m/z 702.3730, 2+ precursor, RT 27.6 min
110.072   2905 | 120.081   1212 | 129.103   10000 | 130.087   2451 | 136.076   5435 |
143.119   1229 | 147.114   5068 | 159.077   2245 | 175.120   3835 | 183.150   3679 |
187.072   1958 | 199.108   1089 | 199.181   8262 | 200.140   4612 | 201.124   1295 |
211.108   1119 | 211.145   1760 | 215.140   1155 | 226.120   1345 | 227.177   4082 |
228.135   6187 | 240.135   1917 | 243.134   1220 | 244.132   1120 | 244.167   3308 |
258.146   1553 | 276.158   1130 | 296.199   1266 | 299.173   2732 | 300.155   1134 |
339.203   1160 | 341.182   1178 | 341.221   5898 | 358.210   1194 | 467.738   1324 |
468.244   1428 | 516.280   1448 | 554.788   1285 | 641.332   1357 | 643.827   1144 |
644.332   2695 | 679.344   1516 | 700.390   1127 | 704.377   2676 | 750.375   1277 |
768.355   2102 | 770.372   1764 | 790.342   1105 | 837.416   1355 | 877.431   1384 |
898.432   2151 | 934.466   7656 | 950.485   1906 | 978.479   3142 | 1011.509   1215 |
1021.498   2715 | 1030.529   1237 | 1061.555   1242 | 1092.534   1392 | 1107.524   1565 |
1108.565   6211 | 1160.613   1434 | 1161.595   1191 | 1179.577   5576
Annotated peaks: y1-H2O+ (129.10), y1+ (147.11), y1-NH3+ (130.09), y10+ (950.49), y12+ (1160.61), b2-H2O+ (226.12), b3+ (341.18), b2+ (244.13)
Leading candidate: KDPISTLATN(+0.98)GASK, speculative, 35% / another sequence or form, fair, 65%

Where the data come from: Enzyme: trypsin. Spectra were acquired by HCD fragmentation.